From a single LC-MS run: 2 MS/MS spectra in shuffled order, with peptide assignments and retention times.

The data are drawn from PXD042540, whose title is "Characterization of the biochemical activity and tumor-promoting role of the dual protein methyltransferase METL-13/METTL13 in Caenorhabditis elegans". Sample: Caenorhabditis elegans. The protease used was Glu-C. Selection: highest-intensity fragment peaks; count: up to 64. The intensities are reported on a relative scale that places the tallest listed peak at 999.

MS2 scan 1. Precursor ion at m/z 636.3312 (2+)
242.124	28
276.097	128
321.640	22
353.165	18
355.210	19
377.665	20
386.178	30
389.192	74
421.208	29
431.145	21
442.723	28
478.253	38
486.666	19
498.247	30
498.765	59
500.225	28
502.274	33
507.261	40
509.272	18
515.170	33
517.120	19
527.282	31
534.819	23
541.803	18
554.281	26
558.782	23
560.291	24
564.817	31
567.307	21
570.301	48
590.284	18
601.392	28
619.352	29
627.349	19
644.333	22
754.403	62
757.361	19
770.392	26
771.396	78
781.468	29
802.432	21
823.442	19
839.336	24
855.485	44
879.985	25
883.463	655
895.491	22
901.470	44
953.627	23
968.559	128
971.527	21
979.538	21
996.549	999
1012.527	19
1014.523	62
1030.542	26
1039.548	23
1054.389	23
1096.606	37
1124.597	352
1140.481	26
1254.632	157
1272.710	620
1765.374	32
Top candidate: [Acetyl]-ISQRDQLIQE [85%]
Ions assigned:
- y7-NH3^2, 442.723
- y9^2, 558.782
- b6, 770.392
- b7, 883.463
- y7, 901.470
- b8-NH3, 979.538
- b8, 996.549
- a9, 1096.606
- b9, 1124.597
Recorded at 15.4 min

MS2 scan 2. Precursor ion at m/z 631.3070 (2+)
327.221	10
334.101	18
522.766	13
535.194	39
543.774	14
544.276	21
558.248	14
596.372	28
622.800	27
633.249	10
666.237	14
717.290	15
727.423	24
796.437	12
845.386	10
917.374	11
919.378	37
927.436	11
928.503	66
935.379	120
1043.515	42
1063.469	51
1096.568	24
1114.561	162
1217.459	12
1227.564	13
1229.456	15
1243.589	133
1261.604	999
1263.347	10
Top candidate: VVKPATMSNN[Deamidated]AE [85%]; alternatively VVKPATMSN[Deamidated]NAE [10%]
The doubt is over which residue is modified.
Ions assigned (best match):
- y5, 535.194
- b6, 596.372
- precursor-NH3^2, 622.800
- y6, 666.237
- b7, 727.423
- b8-H2O, 796.437
- y9-H2O, 917.374
- b9, 928.503
- y9, 935.379
- b10, 1043.515
- y10, 1063.469
- b11, 1114.561
- precursor, 1261.604
Recorded at 11.5 min